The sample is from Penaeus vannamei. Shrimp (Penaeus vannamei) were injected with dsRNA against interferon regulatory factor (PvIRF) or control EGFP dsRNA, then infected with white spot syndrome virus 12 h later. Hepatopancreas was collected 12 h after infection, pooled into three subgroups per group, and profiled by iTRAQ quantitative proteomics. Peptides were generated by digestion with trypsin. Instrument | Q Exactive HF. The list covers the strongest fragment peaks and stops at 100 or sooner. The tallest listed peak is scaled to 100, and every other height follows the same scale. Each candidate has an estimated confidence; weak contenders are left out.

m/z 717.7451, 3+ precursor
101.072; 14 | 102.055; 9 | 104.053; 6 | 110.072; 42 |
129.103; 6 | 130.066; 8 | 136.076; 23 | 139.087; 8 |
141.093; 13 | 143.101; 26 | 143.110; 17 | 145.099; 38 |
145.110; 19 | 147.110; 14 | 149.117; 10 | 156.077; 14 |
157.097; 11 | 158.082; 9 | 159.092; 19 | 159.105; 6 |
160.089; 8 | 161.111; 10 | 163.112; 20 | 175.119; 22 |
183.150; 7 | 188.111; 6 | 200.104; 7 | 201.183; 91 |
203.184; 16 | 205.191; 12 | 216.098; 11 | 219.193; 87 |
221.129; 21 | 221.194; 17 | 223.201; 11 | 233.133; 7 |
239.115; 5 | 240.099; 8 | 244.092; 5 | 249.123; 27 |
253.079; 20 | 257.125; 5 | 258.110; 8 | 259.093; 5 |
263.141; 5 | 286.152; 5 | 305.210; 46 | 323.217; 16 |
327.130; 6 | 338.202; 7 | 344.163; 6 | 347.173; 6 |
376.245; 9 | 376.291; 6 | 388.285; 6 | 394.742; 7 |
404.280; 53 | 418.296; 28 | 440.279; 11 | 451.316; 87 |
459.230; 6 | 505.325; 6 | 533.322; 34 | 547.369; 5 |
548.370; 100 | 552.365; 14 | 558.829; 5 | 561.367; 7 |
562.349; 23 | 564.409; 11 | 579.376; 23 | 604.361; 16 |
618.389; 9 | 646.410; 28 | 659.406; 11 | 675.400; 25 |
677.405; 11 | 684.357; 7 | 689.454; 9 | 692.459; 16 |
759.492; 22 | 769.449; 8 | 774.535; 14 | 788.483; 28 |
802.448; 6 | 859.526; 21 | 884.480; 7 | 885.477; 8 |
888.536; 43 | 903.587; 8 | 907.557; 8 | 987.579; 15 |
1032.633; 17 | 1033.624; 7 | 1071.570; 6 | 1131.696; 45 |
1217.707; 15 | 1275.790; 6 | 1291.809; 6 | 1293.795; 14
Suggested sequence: (+304.21)-IGEALAQQESQIQK(+304.21), probability 0.99
Formula: C79[13C]14H159N25[15N]2O30
Theoretical neutral mass: 2150.2157 Da
Precursor mass error: -1.0 ppm
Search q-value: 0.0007
Protein match: Flotillin-1 (C7M84_012003, A0A423T0H6)
Order not fixed by the main ion series: G2-E3, Q8-E9, S10-Q11
Annotated peaks:
imm. Q 101.072
imm. E 102.055
b1+ 418.296
y1+ 451.316
y2-H2O+ 561.367
y2-NH3+ 562.349
y2+ 579.376
b3+ 604.361
b4+ 675.400
y3+ 692.459
b5+ 788.483
b6+ 859.526
y5+ 907.557
b7+ 987.579
Likely also present: (+304.21)-VELLEPK(+304.21), 2+, precursor 718.45. Ions: b2+ 533.322, y2+ 548.370, b3+ 646.410, b4+ 759.492, b5+ 888.536, y5+ 903.587